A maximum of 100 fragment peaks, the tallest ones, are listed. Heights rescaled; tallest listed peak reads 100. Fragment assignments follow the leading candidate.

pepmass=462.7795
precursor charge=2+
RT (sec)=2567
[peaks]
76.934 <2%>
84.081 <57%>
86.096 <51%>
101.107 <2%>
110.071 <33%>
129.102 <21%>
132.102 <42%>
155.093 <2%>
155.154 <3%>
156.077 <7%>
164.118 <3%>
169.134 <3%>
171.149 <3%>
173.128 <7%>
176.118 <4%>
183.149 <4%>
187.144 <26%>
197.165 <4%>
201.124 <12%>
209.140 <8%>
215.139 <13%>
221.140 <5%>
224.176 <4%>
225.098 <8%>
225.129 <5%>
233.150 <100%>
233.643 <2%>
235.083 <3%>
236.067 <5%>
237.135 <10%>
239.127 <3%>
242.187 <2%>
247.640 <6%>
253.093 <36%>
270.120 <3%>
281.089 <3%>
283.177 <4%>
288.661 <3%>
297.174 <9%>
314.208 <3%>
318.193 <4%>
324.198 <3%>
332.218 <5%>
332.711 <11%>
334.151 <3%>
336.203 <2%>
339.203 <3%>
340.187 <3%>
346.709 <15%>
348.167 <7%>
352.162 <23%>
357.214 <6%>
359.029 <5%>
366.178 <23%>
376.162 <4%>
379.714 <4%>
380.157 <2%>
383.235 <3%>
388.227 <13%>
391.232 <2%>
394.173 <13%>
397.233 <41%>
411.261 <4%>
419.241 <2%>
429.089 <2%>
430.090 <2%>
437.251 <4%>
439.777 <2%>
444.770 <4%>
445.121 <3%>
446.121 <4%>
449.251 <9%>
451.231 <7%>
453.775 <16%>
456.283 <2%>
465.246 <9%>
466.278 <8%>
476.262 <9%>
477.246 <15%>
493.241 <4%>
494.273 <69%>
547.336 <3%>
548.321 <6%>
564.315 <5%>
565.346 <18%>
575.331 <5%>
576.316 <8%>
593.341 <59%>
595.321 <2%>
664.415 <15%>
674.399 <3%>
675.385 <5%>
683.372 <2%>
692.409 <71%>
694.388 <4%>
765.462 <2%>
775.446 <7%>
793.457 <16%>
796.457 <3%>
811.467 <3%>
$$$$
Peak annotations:
imm. K-NH3 84.081
imm. L/I 86.096
a1 101.107
imm. H 110.071
y1 132.102
VT-CO internal 173.128
VT internal 201.124
HV-CO internal 209.140
y2-H2O 215.139
b2-H2O 224.176
DH-CO internal 225.098
y2 233.150
HV internal 237.135
b4-NH3++ 239.127
b2 242.187
b4++ 247.640
DH internal 253.093
b5-NH3++ 288.661
b5++ 297.174
y3-H2O 314.208
y3 332.218
HVV internal 336.203
b3-H2O 339.203
b3-NH3 340.187
b6++ 346.709
DHV internal 352.162
b3 357.214
LDH internal 366.178
b7-H2O++ 388.227
b7++ 397.233
HVVT internal 437.251
DHVV internal 451.231
precursor-H2O++ 453.775
LDHV internal 465.246
a4 466.278
b4-H2O 476.262
b4-NH3 477.246
b4 494.273
a5 565.346
b5-H2O 575.331
b5-NH3 576.316
b5 593.341
a6 664.415
b6-H2O 674.399
b6-NH3 675.385
y6 683.372
b6 692.409
a7 765.462
b7-H2O 775.446
b7 793.457
y7 796.457
Candidate peptides:
#1 KLDHVVTI [0.99]
Modified residues: none; Theoretical neutral mass: 923.5440 Da; Error: +0.5 ppm; Matched intensity: 79%; Protein: Protein arginine N-methyltransferase 1 (PRMT1, Q99873); Organism: Homo sapiens; Order not fixed by the main ion series: none

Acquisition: Derived from Homo sapiens. Experimental condition: run type: fraction series; strain: SK-N-MC expressing HLA-A*02:01; material: cells; health: Ewing sarcoma; treatment: interferon gamma; dose: 100 IU/mL; time: 24 h; extract: HLA class I peptides (bb7.2 immunoprecipitation); fraction: 8. Digestion: none; peptides measured without protease treatment. Fragment spectra were generated by HCD and measured on Orbitrap Fusion.